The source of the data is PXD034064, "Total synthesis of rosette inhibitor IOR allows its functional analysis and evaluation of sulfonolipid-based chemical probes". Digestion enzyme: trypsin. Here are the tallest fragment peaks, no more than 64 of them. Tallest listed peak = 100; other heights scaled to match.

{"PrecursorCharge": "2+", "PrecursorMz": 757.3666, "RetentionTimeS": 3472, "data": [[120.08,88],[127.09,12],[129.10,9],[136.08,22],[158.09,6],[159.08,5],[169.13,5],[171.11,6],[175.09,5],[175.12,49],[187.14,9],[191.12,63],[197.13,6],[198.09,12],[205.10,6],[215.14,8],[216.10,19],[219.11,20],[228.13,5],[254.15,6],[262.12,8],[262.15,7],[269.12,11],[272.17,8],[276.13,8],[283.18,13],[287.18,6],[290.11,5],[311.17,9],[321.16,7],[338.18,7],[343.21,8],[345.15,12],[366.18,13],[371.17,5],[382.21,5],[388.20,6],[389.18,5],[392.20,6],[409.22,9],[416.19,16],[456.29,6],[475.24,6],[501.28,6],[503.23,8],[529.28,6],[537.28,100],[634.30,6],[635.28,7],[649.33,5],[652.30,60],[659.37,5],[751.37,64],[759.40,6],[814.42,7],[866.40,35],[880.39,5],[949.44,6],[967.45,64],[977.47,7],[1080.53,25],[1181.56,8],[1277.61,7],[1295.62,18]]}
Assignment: AFGGTLTDVN[Deamidated]GAAYR (0.99)
PTMs: deamidation on N10; Monoisotopic mass: 1512.7209 Da; From protein: 3'(2'),5'-bisphosphate nucleotidase 1 (PTSG_10229, F2UQP2); Residues: 32-46
Assigned peaks:
* 120.08 = imm. F
* 136.08 = imm. Y
* 158.09 = y1-NH3
* 159.08 = internal-GT
* 175.12 = y1
* 187.14 = internal-TL-CO
* 191.12 = a2
* 197.13 = internal-TL-H2O
* 198.09 = internal-GGT-H2O
* 205.10 = internal-FG
* 215.14 = internal-TL
* 216.10 = internal-GGT
* 219.11 = b2
* 262.12 = internal-FGG
* 276.13 = b3
* 321.16 = y2-NH3
* 338.18 = y2
* 409.22 = y3
* 416.19 = b5-H2O
* 529.28 = b6-H2O
* 537.28 = y5
* 635.28 = y6-NH3
* 652.30 = y6
* 751.37 = y7
* 866.40 = y8
* 949.44 = y9-H2O
* 967.45 = y9
* 1080.53 = y10
* 1277.61 = y13-H2O
* 1295.62 = y13